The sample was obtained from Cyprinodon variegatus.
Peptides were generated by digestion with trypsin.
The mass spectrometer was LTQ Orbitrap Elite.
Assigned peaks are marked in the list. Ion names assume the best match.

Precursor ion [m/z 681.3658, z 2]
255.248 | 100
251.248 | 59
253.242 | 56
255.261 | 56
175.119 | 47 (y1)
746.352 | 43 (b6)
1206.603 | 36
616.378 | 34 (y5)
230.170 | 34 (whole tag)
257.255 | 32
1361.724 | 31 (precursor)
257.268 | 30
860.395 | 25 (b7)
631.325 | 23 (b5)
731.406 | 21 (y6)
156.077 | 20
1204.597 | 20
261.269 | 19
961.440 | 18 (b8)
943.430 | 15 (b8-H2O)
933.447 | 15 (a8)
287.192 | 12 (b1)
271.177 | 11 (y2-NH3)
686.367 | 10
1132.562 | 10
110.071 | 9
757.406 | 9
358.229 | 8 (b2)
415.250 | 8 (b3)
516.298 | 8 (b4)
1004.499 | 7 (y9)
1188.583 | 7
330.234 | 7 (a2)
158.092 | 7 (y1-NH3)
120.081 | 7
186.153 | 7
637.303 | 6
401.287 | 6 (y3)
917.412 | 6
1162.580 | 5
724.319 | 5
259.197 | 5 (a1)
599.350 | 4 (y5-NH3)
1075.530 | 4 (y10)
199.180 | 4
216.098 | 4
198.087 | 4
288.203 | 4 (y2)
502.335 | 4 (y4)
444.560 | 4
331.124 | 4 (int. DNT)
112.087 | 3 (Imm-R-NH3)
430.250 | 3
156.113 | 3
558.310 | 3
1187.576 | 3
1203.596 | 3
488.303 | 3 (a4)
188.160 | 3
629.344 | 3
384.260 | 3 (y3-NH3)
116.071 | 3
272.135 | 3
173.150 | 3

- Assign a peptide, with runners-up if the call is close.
  [+229.1629]-GAGTDDNTLIR
Confidence: 99%

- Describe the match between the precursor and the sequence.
  The m/z calculates to 681.3648, so the error is +1.5 ppm.

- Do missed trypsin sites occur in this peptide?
  Missed cleavages: none.